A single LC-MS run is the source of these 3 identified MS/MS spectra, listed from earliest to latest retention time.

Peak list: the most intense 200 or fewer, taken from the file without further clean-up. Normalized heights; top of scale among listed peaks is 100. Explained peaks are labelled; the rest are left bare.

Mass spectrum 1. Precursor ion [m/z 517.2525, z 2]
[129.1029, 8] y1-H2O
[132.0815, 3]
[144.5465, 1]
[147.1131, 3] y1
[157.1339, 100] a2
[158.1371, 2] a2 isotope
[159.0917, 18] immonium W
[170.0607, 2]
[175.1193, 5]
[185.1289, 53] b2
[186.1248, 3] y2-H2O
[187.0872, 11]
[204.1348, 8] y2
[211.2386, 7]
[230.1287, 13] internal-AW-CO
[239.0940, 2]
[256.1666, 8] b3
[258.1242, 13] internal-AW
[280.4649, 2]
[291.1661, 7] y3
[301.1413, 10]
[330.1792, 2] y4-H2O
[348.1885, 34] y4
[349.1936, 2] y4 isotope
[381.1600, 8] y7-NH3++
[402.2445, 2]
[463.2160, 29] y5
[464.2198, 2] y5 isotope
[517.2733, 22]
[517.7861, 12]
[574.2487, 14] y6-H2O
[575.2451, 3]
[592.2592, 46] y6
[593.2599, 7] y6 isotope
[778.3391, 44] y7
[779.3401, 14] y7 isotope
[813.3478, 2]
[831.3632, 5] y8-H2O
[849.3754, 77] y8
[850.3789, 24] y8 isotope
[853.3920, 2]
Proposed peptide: ALAWEDGSGK (prob. 99%)

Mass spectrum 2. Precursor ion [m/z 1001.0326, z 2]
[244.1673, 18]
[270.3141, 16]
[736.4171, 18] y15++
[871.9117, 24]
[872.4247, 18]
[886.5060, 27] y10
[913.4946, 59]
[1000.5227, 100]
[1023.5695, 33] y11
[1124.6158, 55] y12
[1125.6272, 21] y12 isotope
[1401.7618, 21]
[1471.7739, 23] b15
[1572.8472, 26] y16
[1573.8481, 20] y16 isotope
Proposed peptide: GANSVTAYITHGVLSGGAVAR (prob. 90%)

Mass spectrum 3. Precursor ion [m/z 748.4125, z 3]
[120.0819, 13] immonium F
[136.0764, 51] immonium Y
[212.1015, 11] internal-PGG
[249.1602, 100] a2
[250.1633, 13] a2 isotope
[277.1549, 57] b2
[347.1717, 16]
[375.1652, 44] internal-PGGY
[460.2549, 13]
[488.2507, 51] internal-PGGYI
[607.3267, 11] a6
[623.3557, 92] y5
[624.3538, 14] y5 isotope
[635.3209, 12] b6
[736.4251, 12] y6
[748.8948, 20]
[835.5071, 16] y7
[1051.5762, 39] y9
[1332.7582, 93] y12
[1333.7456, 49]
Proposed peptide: YIFPGGYIPALSEVLPHIEK (prob. 90%)

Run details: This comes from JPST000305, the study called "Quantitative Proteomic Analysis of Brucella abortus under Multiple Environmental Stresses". The specimen is from Brucella abortus. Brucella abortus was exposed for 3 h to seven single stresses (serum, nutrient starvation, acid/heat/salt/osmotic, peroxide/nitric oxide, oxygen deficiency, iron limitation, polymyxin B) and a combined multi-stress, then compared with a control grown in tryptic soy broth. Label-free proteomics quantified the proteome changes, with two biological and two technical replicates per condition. Sample conditions: strain: 104-M; material: cells. Enzymatic digestion was performed using trypsin. Instrument: Q Exactive.